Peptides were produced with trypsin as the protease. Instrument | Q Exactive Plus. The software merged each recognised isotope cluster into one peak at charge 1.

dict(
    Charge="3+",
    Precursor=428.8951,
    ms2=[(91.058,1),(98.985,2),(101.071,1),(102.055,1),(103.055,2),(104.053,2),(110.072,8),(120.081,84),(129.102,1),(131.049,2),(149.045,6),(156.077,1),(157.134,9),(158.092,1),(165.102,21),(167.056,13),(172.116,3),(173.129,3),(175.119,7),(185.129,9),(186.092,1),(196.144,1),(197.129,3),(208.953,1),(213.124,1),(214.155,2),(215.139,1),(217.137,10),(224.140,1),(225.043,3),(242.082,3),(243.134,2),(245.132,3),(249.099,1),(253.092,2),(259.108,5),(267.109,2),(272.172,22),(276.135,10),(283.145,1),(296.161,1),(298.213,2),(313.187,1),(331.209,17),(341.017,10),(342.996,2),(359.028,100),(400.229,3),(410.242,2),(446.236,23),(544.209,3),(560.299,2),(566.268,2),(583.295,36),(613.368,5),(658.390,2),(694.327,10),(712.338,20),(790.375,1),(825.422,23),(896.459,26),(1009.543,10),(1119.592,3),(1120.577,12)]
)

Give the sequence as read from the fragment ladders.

Neutral precursor mass: 1283.663 Da, from m/z 428.8951 at charge 3+.

The y ladder begins at 19.018 (water plus a proton) and is read from the C-terminus:
y1 175.119: +156.101 = R
y? 331.209: +156.090 = a gap, perhaps R, or G + V
y? 446.236: +115.027 = maybe D
y? 583.295: +137.059 = H
y? 712.338: +129.043 = E
y? 825.422: +113.084 = L/I
y? 896.459: +71.037 = A
y? 1009.543: +113.084 = L/I
From the end of the y ladder to the whole peptide (MH+): 275.13 = a gap, perhaps F + Q, or K + M(+15.99)

The steps fix {275.13}LALEH{115.027}{156.090}R, where a mass stands for residues that they leave open. L stands for leucine or isoleucine, which have the same mass.

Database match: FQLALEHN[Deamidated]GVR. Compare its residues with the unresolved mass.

FQ weighs 275.127, for the gap of 275.13.
N[Deamidated] weighs 115.027, for the gap of 115.027.
GV weighs 156.090, for the gap of 156.090.
Whole peptide: calculated 1283.662 Da, measured 1283.663.

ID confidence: very strong, 99%
Assignments: imm Q at 101.071 | imm E at 102.055 | imm H at 110.072 | imm F at 120.081 | int. LA-CO at 157.134 | y1-NH3 at 158.092 | y1 at 175.119 | int. LA at 185.129 | int. LE-CO at 215.139 | int. LE at 243.134 | int. EH-H2O at 249.099 | int. HN[Deamidated] at 253.092 | b2-NH3 at 259.108 | int. EH at 267.109 | b2 at 276.135 | int. LAL at 298.213 | int. QLA at 313.187 | y3 at 331.209 | y4 at 446.236 | y10-H2O++ at 560.299 | y5-NH3 at 566.268 | y5 at 583.295 | y6-H2O at 694.327 | y6 at 712.338 | y7 at 825.422 | y8 at 896.459 | y9 at 1009.543 | y10-H2O at 1119.592 | y10-NH3 at 1120.577